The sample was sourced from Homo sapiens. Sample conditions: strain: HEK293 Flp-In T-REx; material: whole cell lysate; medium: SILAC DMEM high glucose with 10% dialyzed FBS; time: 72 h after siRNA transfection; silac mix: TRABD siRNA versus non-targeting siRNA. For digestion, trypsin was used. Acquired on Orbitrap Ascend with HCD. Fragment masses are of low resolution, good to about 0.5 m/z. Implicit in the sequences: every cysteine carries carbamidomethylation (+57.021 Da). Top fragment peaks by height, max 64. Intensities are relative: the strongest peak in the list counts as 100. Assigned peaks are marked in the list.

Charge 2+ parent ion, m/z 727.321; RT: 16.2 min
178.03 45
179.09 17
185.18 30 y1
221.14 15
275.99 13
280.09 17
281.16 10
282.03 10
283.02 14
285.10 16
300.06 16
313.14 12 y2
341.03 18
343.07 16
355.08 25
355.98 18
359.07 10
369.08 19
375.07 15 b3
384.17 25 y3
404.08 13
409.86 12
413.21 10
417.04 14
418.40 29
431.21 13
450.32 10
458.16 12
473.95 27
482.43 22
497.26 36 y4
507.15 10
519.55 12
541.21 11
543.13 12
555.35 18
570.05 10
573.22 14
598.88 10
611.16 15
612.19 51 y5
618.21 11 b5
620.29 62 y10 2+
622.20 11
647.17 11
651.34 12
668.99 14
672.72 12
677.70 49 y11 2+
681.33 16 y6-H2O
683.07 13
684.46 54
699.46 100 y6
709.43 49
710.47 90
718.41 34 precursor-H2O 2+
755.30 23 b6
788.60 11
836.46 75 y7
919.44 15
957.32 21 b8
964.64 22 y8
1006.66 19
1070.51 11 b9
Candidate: VDCDQHSDIAQR(+10.01)
Est. probability: 99%
PTMs: a heavy SILAC label on R12 | Theoretical neutral mass: 1452.6291 Da | Explained intensity: 41% | Bonds covered: 11 of 11 | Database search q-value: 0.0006 | Protein: Endoplasmic reticulum resident protein 44 (ERP44, Q9BS26) | Protein positions: 90-101 | Species: Homo sapiens | Neutral mass: 1452.627 Da | Order not fixed by the main ion series: none